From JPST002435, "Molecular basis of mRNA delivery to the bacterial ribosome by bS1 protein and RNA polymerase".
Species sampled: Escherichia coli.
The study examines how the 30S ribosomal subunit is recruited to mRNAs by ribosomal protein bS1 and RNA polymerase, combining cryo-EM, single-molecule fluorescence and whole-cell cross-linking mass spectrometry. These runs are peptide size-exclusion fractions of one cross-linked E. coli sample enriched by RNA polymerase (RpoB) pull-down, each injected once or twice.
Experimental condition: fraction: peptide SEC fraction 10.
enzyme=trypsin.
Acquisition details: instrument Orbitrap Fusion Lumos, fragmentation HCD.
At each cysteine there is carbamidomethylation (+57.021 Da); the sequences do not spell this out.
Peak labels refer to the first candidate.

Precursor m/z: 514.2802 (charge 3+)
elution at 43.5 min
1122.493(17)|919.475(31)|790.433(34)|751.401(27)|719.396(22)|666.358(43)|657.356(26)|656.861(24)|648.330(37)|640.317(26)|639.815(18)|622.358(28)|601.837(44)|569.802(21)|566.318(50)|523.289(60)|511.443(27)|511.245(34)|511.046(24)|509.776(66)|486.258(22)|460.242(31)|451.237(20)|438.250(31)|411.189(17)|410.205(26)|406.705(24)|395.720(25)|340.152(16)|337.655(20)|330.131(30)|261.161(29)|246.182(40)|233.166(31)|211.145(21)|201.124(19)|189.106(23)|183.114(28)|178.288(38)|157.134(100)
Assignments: 246.182 [y(2)], 719.396 [y(6)], 790.433 [y(7)], 395.720 [y(7)++], 919.475 [y(8)], 460.242 [y(8)++], 509.776 [y(9)++], 566.318 [y(10)++], 601.837 [y(11)++], 657.356 [y(12)++], 410.205 [b(4)], 523.289 [b(5)], 622.358 [b(6)], 751.401 [b(7)], 648.330 [b(12)++], 486.258 [y(4)-H2O], 451.237 [y(8)-H2O++], 639.815 [b(12)-NH3++], 640.317 [b(12)-NH3++ isotope]
Potential peptides: {"QVE[Dehydrated]ALVEASKEEVK": "80%"}